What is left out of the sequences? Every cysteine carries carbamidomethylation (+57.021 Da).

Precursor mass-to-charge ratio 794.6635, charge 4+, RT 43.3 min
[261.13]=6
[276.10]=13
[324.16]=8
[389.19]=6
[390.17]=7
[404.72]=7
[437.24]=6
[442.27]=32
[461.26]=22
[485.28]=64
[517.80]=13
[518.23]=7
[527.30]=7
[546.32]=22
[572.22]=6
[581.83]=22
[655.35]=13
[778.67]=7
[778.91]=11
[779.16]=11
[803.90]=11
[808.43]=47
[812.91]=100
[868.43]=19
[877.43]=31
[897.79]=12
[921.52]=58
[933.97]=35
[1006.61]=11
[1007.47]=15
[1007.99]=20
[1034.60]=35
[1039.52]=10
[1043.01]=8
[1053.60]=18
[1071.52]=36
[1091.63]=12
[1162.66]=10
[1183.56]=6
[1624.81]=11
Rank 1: RSLQPPELIGAM[Oxidation]LEPTDEEPKEEKPPTK (confidence 90%)
Formula: C138H227N35O48S
Mass error: +4.1 ppm
Bond coverage: 11 of 27
Source protein: X antigen family member 2 (XAGE2, Q96GT9)
Order taken from the database: R1-Q4, P5-E7, P15-E19, P20-K24, P25-K28
Labelled peaks:
mz,ion
261.13,int. M[Oxidation]L
276.10,int. GAM[Oxidation]
324.16,int. PPE
389.19,int. IGAM[Oxidation]
390.17,int. M[Oxidation]LE
404.72,b_7(2+)
437.24,int. PPEL
442.27,y_4
461.26,b_8(2+)
485.28,b_4
517.80,b_9(2+)
527.30,y_9(2+)
546.32,b_10(2+)
572.22,int. PTDEE
581.83,b_11(2+)
655.35,b_12(2+)
778.67,parent-CH4SO(4+)
778.91,parent-CH4SO(4+) 13C
779.16,parent-CH4SO(4+) 13C2
803.90,y_14-H2O(2+)
808.43,b_7
812.91,y_14(2+)
868.43,y_15-H2O(2+)
877.43,y_15(2+)
897.79,y_24(3+)
921.52,b_8
933.97,y_16(2+)
1006.61,a_9
1034.60,b_9
1039.52,y_19-CH4SO(2+)
1043.01,y_18(2+)
1053.60,y_9
1071.52,y_19(2+)
1091.63,b_10
1162.66,b_11
1624.81,y_14

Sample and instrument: The biological material was derived from Homo sapiens. Peptides were generated by digestion with trypsin. Fragmentation = HCD.